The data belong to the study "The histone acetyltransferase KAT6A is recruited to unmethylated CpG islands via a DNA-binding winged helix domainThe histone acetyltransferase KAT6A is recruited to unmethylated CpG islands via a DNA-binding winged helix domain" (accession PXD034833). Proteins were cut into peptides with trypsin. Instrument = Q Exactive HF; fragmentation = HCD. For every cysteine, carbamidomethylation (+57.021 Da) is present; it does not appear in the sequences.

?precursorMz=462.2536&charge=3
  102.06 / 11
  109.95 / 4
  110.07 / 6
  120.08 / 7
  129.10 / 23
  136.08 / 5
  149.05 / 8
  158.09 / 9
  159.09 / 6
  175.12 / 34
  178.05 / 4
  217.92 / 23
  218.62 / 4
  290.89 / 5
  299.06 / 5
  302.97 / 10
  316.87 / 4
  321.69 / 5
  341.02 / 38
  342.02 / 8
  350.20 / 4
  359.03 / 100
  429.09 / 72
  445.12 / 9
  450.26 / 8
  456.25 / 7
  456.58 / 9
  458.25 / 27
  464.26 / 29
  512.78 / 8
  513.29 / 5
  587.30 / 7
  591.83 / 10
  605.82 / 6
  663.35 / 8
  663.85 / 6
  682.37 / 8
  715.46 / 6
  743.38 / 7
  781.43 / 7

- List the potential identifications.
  {"RRLSEGVEPWR": "firm"}

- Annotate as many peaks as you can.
    175.12 y1
  458.25 y3
  587.30 y4
  743.38 y6
  321.69 b5²⁺
  350.20 b6²⁺
  464.26 b8²⁺
  512.78 b9²⁺
  605.82 b10²⁺
  158.09 y1-NH3
  682.37 b6-NH3
  781.43 b7-NH3
  456.25 precursor-H2O³⁺
  102.06 immonium E
  159.09 immonium W
  456.58 precursor-H2O³⁺ isotope

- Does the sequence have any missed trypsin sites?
  The sequence shows 2: after R1 and R2.